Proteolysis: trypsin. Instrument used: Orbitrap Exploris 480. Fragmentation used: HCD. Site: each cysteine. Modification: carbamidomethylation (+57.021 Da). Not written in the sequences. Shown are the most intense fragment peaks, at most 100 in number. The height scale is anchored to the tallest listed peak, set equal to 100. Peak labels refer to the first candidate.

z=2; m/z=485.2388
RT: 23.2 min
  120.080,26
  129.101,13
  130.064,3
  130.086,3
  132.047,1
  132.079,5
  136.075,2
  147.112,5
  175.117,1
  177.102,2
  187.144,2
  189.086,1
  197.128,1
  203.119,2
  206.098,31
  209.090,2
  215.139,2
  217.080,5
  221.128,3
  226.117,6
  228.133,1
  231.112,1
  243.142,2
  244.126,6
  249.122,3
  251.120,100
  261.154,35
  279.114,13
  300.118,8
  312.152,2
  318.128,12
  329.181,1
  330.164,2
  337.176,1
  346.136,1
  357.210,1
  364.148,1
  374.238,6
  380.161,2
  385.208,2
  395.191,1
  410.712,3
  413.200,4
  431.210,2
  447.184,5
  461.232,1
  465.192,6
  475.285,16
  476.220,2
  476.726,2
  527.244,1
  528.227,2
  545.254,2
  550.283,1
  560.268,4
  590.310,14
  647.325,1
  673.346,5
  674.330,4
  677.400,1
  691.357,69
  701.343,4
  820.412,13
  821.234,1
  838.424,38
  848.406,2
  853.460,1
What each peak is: y1 +K (147.11) | y2 +N (261.15) | y3 +I (374.24) | y4 +T (475.29) | y5 +D (590.31) | y6 +T (691.36) | y7 +F (838.42) | b2 +MF (279.11) | b3 +T (380.16) | y1-18 (129.10) | y1-17 (130.09) | y2-18 (243.14) | y2-17 (244.13) | y3-17 (357.21) | y6-18 (673.35) | y6-17 (674.33) | y6-18^2 (337.18) | y7-18 (820.41) | y7-18^2 (410.71) | a2 (251.12) | precursor-17^2 (476.73) | internal TI-28 (187.14) | internal TD-28 (189.09) | internal TI-18 (197.13) | internal TI (215.14) | internal TD (217.08) | internal FT-28 (221.13) | internal IN (228.13) | internal FT-18 (231.11) | internal FT (249.12) | internal TDT-18 (300.12) | internal DTI-18 (312.15) | internal TDT (318.13) | internal TIN (329.18) | internal DTI (330.16) | internal FTD-18 (346.14) | internal FTD (364.15) | internal TDTI (431.21) | internal FTDT (465.19) | immonium F (120.08)
What it could be:
1. MFTDTINK (confidence 99%)
Modified residues: none
Elemental formula: C42H68N10O14S
Calculated mass: 968.4637 Da
Error: -0.7 ppm
Share of listed intensity explained: 82%
Bond coverage: 7 of 7
Order not fixed by the main ion series: none